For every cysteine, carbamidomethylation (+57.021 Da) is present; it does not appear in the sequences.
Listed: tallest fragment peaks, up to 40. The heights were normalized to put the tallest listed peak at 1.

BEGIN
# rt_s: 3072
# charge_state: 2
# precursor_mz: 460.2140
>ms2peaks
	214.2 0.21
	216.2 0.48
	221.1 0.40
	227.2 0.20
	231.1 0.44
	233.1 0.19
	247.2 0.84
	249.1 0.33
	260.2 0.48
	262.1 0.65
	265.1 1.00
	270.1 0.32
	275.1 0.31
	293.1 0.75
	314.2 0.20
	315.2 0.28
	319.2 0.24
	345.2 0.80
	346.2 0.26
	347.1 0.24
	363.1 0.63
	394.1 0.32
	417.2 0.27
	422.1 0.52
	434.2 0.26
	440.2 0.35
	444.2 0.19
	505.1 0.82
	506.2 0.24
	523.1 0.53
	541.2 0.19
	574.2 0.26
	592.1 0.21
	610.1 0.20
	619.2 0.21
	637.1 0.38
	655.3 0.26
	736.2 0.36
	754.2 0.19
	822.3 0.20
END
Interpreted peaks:
293.1: b2 +EY
440.2: b3 +F
541.2: b4 +T
655.3: b5 +N
754.2: b6 +V
247.2: y2-H2O
275.1: b2-H2O
422.1: b3-H2O
265.1: y2 or a2
Candidate sequences:
1) EYFTNVF (confidence 98%)
Mods: none
Molecular formula: C45H58N8O13
Share of listed intensity explained: 29%
Cleavages seen: 5 of 6
From protein: Cysteine desulfurase SufS (sufS, O32164)
Residues: 400-406
Taxon: Bacillus subtilis
Order not fixed by the main ion series: E1-Y2

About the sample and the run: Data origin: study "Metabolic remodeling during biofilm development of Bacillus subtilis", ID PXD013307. The material is from Bacillus subtilis subsp. subtilis NCIB 3610 = ATCC 6051 = DSM 10. Conditions of this sample: strain: NCIB 3610; material: pellicle biofilm cells; time: 32 h. Digest: trypsin. The experiment used HCD for fragmentation. Fragment m/z values are accurate only to about 0.5.